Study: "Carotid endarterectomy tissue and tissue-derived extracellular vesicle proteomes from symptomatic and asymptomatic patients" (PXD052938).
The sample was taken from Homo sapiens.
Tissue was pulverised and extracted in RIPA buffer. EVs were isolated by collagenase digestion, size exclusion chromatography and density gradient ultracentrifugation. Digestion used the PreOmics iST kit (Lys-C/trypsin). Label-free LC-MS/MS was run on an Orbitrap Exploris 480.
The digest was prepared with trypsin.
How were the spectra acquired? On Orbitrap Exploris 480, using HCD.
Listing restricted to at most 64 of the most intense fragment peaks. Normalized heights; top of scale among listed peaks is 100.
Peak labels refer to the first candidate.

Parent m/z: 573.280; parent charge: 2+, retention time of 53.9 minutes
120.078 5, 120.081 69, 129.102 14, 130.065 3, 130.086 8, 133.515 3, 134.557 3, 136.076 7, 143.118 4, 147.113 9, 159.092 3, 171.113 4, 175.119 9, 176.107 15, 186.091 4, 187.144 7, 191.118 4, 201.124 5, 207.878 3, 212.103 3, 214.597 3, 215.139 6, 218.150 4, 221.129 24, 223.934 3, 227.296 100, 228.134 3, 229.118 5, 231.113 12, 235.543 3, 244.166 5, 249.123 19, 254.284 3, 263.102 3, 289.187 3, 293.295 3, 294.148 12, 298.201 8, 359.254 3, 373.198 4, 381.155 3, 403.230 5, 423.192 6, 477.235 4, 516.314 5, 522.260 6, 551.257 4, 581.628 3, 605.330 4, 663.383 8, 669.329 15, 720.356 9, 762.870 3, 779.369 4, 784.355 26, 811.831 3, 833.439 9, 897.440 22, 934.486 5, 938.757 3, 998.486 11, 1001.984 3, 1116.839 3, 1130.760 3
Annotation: 147.11 [y1 +K]; 294.15 [y2 +M(+15.99)]; 423.19 [y3 +E]; 522.26 [y4 +V]; 669.33 [y5 +F]; 784.36 [y6 +D]; 897.44 [y7 +I]; 998.49 [y8 +T]; 249.12 [b2 +FT]; 477.24 [b4 +ID]; 129.10 [y1-H2O]; 130.09 [y1-NH3]; 605.33 [y5-CH4SO]; 720.36 [y6-CH4SO]; 833.44 [y7-CH4SO]; 934.49 [y8-CH4SO]; 231.11 [b2-H2O]; 221.13 [a2]; 187.14 [TI-CO internal]; 201.12 [ID-CO internal]; 215.14 [TI internal]; 229.12 [ID internal]; 263.10 [DF internal]; 120.08 [imm F]
Call: FTIDFVEM(+15.99)K (confidence 99%)
Elemental formula: C53H80N10O16S | Cleavages seen: 8 of 8 | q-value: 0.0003 | Protein match: Apolipoprotein B-100 (APOB, P04114) | Location: 2661-2669